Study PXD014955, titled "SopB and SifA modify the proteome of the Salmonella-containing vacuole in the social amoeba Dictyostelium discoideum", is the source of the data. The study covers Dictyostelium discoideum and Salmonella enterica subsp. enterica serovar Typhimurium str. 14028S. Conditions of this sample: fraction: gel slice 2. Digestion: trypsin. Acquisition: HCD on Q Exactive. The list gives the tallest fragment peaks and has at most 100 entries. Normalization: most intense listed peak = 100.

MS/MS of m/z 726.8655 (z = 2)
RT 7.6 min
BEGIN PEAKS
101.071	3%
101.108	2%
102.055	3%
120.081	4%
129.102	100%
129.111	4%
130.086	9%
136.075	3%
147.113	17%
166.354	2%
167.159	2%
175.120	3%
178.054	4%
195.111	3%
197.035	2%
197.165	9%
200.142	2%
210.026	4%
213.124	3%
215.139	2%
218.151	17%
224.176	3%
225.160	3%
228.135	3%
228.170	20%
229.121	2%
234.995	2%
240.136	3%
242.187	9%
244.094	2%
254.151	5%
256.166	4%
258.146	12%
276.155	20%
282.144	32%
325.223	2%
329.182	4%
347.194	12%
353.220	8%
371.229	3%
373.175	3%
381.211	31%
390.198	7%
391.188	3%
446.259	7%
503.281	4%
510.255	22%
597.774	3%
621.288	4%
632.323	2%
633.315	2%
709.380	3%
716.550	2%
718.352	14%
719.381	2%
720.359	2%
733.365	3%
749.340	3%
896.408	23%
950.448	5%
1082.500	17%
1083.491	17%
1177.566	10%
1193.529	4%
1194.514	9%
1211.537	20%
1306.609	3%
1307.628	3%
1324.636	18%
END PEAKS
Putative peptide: KLQ(+0.98)GEYTELNEK
Probability: 99%
Modified residues: deamidation on Q3
Chemical formula: C63H101N15O24
Calculated mass: 1451.7144 Da
Error: +1.4 ppm
Bond coverage: 9 of 11
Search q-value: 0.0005
Species: Dictyostelium discoideum
Residues the ladder does not order: G4-Y6
Fragment assignments: [(147.113, "y1+"), (276.155, "y2+"), (390.198, "y3+"), (503.281, "y4+"), (632.323, "y5+"), (733.365, "y6+"), (1082.500, "y9+"), (1211.537, "y10+"), (1324.636, "y11+"), (242.187, "b2+"), (371.229, "b3+"), (720.359, "b6+"), (950.448, "b8+"), (1177.566, "b10+"), (1306.609, "b11+"), (129.102, "y1-H2O+"), (130.086, "y1-NH3+"), (258.146, "y2-H2O+"), (373.175, "y3-NH3+"), (1193.529, "y10-H2O+"), (1194.514, "y10-NH3+"), (224.176, "b2-H2O+"), (225.160, "b2-NH3+"), (353.220, "b3-H2O+"), (101.108, "a1+"), (718.352, "parent-NH3++"), (102.055, "imm. E"), (136.075, "imm. Y")]